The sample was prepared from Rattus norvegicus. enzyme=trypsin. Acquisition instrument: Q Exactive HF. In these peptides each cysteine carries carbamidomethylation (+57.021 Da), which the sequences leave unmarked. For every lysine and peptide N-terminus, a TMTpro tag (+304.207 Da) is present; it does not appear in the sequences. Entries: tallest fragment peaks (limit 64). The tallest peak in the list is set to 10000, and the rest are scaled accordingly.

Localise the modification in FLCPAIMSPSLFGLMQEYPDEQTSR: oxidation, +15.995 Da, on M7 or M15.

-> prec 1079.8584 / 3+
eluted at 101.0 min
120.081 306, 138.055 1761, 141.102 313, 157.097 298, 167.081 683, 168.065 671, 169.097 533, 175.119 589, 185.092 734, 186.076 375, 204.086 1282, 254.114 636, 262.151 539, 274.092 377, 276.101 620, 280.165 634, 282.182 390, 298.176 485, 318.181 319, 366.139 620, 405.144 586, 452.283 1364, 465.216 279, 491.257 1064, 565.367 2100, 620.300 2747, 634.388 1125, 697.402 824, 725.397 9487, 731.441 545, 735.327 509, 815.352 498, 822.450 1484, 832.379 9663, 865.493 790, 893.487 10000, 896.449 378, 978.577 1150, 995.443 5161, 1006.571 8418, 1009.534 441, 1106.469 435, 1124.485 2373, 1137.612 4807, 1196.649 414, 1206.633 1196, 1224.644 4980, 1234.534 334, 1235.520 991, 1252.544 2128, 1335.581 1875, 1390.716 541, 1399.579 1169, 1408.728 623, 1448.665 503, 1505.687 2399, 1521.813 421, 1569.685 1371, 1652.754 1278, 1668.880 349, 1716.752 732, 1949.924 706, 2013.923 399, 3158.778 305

Modification at M15 explains b7 at 1137.612, b8 at 1224.644 and y13 at 1569.685; modification at M7 does not. Site: M15. Peptide: FLCPAIMSPSLFGLM[Oxidation]QEYPDEQTSR.

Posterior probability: 99%
Ion assignments: 893.49 = b5, 832.38 = y7, 725.40 = b3, 1006.57 = b6, 995.44 = y8, 1224.64 = b8, 1137.61 = b7, 620.30 = y5, 1505.69 = y13-CH4SO, 1124.49 = y9, 1252.54 = y10, 565.37 = b2, 1335.58 = y11-CH4SO, 822.45 = b4, 1569.69 = y13, 452.28 = b1, 1652.75 = y14-CH4SO, 1206.63 = b8-H2O, 1399.58 = y11, 978.58 = a6, 491.26 = y4, 1235.52 = y10-NH3, 697.40 = a3, 865.49 = a5, 185.09 = int SP, 1716.75 = y14, 1949.92 = y17-CH4SO, 167.08 = int SP-H2O, 280.17 = int PSL-H2O, 1408.73 = b10, 276.10 = int M[Oxidation]Q, 175.12 = y1, 405.14 = int M[Oxidation]QE, 1390.72 = b10-H2O, 262.15 = y2, 169.10 = int PA, 735.33 = y6, 1448.67 = y12-CH4SO, 815.35 = y7-NH3, 298.18 = int PSL, 1106.47 = y9-H2O, 1521.81 = b11, 1196.65 = a8, 2013.92 = y17, 282.18 = int PAI, 1668.88 = b12, 1234.53 = y10-H2O, 318.18 = int LFG, 141.10 = int PA-CO, 120.08 = immonium F, 157.10 = int SP-CO, 465.22 = int FGLM[Oxidation]